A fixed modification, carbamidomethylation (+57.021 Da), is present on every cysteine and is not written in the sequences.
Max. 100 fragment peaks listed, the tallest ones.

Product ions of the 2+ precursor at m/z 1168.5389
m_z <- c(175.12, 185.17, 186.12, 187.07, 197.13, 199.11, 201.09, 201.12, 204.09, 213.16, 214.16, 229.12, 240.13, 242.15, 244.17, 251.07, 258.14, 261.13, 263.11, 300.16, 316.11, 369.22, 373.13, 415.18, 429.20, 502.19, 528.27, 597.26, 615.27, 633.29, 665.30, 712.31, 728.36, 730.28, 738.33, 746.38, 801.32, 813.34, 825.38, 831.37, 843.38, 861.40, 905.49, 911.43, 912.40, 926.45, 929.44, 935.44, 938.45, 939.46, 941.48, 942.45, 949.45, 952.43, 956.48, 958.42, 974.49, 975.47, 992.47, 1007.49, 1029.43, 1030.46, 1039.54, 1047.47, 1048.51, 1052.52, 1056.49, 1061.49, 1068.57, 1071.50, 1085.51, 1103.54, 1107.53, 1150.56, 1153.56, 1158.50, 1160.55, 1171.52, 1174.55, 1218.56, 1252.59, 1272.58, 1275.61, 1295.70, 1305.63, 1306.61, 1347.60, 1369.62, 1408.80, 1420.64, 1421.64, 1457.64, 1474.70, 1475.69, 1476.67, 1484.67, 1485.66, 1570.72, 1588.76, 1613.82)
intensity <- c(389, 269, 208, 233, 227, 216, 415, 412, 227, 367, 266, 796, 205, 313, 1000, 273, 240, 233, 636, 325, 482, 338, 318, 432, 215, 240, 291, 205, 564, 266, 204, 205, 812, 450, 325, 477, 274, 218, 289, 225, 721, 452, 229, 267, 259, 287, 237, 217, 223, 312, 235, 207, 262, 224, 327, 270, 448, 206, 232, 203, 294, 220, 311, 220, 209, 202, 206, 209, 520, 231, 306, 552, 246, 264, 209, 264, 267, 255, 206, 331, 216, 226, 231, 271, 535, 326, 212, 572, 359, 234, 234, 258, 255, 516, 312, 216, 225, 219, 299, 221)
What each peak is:
m/z 258.14: b2
m/z 633.29: b5
m/z 746.38: b6
m/z 861.40: b7
m/z 974.49: b8
m/z 1103.54: b9
m/z 1218.56: b10
m/z 1347.60: b11
m/z 1475.69: b12
m/z 738.33: b12²⁺
m/z 1588.76: b13
m/z 952.43: b16²⁺
m/z 240.13: b2-H2O
m/z 615.27: b5-H2O
m/z 728.36: b6-H2O
m/z 843.38: b7-H2O
m/z 956.48: b8-H2O
m/z 1085.51: b9-H2O
m/z 665.30: b11-H2O²⁺
m/z 1457.64: b12-H2O
m/z 1570.72: b13-H2O
m/z 300.16: internal IDA
m/z 316.11: internal DAE
m/z 415.18: internal DAEV
m/z 429.20: internal IDAE
Plausible peptides:
1. EKM[Oxidation]DLIDLEDEQIDAEVLDS (99%)
Modifications: oxidation on M3 | Formula: C97H158N22O42S | Error: +0.3 ppm | Share of listed intensity explained: 30% | Cleavages seen: 11 of 19 | Observed mass: 2335.063 Da | Termini: one end was not made by the enzyme | Order not fixed by the main ion series: E1-K2, M3-L5, D14-E16, V17-S20

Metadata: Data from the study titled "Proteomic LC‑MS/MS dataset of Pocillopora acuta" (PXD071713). In terms of species, the sample is from Pocillopora acuta. Experimental condition: material: whole larvae (pool of 10); time: planula larva. The sample was digested using trypsin. Acquired on Q Exactive HF with HCD.